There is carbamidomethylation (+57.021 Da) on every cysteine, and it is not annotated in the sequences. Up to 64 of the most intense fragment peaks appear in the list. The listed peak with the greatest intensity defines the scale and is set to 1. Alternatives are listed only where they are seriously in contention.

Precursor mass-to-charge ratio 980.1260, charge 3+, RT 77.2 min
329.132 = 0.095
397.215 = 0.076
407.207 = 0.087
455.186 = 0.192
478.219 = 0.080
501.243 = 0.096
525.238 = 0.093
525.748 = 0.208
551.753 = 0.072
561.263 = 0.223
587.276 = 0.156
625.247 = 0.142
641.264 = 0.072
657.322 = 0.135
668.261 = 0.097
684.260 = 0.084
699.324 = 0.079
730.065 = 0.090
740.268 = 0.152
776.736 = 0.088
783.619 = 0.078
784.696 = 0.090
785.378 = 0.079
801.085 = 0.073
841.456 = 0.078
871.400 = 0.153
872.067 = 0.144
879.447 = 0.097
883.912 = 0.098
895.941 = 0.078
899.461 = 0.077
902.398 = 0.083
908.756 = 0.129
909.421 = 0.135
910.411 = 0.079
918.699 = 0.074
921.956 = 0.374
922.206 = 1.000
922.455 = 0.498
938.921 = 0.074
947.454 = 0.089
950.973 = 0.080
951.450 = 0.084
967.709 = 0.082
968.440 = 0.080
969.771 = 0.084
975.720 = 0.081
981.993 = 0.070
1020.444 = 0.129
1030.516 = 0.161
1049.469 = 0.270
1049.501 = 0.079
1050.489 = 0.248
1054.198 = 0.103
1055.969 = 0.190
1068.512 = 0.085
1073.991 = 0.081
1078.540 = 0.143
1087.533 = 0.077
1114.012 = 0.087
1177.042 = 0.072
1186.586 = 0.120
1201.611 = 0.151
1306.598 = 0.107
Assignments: 1020.444 [y18 2+] | 1055.969 [y19 2+] | 908.756 [y24 3+] | 587.276 [b5] | 899.461 [b8]
Best candidate: DVLCVQIAGLCHDLGHGPFSHMFDGR [0.60]

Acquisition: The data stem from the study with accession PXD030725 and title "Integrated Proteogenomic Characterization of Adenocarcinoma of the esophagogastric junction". Organism(s): Homo sapiens. Conditions of this sample: material: esophagogastric junction tissue. Digest: trypsin. For these measurements the instrument was autoflex.